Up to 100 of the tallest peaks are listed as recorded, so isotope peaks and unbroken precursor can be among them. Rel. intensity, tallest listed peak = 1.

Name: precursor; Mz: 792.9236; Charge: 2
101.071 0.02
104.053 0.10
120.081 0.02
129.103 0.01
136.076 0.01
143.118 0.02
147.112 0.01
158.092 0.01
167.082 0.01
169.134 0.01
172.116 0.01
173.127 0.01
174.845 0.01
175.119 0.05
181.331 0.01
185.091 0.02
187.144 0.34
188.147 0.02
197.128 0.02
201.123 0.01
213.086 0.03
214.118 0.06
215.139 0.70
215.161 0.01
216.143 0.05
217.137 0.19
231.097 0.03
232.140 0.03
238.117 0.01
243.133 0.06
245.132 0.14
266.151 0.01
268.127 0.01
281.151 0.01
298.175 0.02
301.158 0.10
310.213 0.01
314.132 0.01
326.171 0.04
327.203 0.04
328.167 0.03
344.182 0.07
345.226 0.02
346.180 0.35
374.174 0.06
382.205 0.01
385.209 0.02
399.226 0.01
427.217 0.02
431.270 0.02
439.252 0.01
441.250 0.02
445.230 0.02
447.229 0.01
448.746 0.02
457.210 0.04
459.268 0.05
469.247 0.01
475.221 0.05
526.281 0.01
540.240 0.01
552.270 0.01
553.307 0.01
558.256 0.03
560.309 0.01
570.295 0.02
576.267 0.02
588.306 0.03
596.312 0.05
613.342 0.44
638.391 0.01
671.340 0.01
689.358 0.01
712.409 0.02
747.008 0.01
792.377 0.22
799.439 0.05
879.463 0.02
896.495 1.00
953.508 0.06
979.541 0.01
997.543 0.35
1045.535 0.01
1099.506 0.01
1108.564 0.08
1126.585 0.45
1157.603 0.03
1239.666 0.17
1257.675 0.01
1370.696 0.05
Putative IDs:
- TLMIETPSVPGNLGR (99%)
Modifications: none | Chemical formula: C68H117N19O22S | Mass error: -0.9 ppm | Matched intensity: 84% | Protein: NAD-dependent malic enzyme 1 (mleA, P54572) | Protein positions: 9-23 | Measured neutral mass: 1583.833 Da | Residues the ladder does not order: T1-L2, P10-G11
Ions assigned: 104.053 -> M immonium | 158.092 -> y1-NH3 | 167.082 -> PS-H2O internal | 175.119 -> y1 | 185.091 -> PS internal | 187.144 -> a2 | 188.147 -> a2 isotope | 197.128 -> b2-H2O | 213.086 -> ET-H2O internal | 215.139 -> b2 | 216.143 -> b2 isotope | 217.137 -> LM-CO internal | 231.097 -> ET internal | 232.140 -> y2 | 243.133 -> IE internal | 245.132 -> LM internal | 326.171 -> IET-H2O internal | 328.167 -> b3-H2O | 344.182 -> IET internal | 345.226 -> y3 | 346.180 -> b3 | 374.174 -> MIE internal | 385.209 -> TPSV internal | 431.270 -> a4 | 441.250 -> b4-H2O | 448.746 -> y9²⁺ | 459.268 -> b4 | 475.221 -> MIET internal | 560.309 -> a5 | 570.295 -> b5-H2O | 588.306 -> b5 | 596.312 -> y6-NH3 | 613.342 -> y6 | 671.340 -> b6-H2O | 689.358 -> b6 | 712.409 -> y7 | 799.439 -> y8 | 879.463 -> y9-NH3 | 896.495 -> y9 | 979.541 -> y10-H2O | 997.543 -> y10 | 1108.564 -> b11-H2O | 1126.585 -> b11 | 1239.666 -> y12 | 1370.696 -> y13

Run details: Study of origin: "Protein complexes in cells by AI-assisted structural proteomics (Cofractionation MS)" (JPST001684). Sample: Bacillus subtilis subsp. subtilis str. 168. Recorded for this sample: strain: 168. The sample was digested using trypsin. Mass spectrometer used: Q Exactive.